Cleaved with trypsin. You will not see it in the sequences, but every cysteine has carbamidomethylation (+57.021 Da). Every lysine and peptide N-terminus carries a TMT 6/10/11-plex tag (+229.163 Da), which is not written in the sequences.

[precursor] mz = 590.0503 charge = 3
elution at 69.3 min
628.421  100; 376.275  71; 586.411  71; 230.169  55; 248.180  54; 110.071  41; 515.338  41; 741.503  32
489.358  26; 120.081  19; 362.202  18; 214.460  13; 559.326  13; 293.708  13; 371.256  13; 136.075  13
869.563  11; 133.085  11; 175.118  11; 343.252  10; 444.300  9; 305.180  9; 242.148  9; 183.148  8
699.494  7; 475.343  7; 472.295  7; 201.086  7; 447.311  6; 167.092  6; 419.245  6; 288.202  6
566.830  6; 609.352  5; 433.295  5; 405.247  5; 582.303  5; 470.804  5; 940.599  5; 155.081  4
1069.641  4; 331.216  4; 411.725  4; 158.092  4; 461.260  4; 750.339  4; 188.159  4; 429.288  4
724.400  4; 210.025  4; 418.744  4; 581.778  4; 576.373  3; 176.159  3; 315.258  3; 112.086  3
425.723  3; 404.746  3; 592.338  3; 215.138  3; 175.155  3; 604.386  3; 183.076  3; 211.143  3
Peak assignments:
183.076 int. AE-H2O
183.148 int. LP-CO
201.086 int. AE
211.143 int. LP
230.169 cleaved tag
242.148 int. LQ
293.708 y3²⁺
331.216 b1
376.275 y1
444.300 b2
489.358 y2
515.338 b3
586.411 y3
628.421 b4
699.494 y4
741.503 b5
869.563 b6
940.599 b7
1069.641 b8
Best hit: TLALLQAELPLK
How sure: almost certain, 99%
Modifications: only the fixed ones
Elemental formula: C77[13C]8H148N16[15N]2O21
Calculated monoisotopic mass: 1767.1276 Da
Mass error: +0.9 ppm
Matched intensity: 57%
Bonds covered: 11 of 11
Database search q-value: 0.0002
Neutral mass: 1767.129 Da
Order not fixed by the main ion series: none